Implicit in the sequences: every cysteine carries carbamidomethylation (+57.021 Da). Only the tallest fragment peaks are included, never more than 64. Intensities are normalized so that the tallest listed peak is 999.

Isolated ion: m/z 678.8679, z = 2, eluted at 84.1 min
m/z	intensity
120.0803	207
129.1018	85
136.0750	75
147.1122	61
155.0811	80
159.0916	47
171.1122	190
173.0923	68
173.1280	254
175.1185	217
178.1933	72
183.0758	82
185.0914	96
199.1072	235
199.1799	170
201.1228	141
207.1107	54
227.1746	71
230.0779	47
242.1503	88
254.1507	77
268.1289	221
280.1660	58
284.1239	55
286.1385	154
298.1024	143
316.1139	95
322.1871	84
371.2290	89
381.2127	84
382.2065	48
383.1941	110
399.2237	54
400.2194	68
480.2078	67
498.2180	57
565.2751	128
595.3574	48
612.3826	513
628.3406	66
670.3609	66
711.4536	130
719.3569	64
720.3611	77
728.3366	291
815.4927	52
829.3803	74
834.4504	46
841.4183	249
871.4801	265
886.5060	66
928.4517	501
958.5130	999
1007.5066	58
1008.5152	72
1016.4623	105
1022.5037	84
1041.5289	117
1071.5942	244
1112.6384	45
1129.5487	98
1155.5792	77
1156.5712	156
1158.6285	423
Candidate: TPSISCVPNLIR
Confidence in the match: 0.99
Other candidates: n/a
Molecular formula: C58H101N17O18S; Share of listed intensity explained: 53%; Bonds covered: 8 of 11; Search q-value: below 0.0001; Species: Homo sapiens; Observed mass: 1355.721 Da; Residues the ladder does not order: P8-I11
Peak annotations: 171.11 -> a2; 173.13 -> int SI-CO; 175.12 -> y1; 185.09 -> int PS; 199.11 -> b2; 199.18 -> int LI-CO; 201.12 -> int SI; 227.17 -> int LI; 268.13 -> b3-H2O; 286.14 -> b3; 371.23 -> a4; 381.21 -> b4-H2O; 399.22 -> b4; 595.36 -> y5-NH3; 612.38 -> y5; 628.34 -> y11(2+); 670.36 -> parent-NH3(2+); 711.45 -> y6; 871.48 -> y7; 958.51 -> y8; 1071.59 -> y9; 1158.63 -> y10
Probable second peptide in the scan: EADLSLYNEFR (2+, m/z 678.82): 316.11 -> b3; 322.19 -> y2; 565.28 -> y4; 728.34 -> y5; 841.42 -> y6; 928.45 -> y7; 1041.53 -> y8

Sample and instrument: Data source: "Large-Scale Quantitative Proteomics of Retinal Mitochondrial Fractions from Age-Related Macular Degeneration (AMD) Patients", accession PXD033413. Sample: Homo sapiens. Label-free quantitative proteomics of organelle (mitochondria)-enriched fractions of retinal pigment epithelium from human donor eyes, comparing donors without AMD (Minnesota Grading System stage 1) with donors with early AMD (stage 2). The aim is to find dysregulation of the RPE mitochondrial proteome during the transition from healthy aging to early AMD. Experimental condition: material: retinal pigment epithelium, organelle-enriched fraction; clinical group: no AMD (Minnesota Grading System stage 1). Digestion enzyme: trypsin. Instrument of acquisition: Orbitrap Fusion Lumos.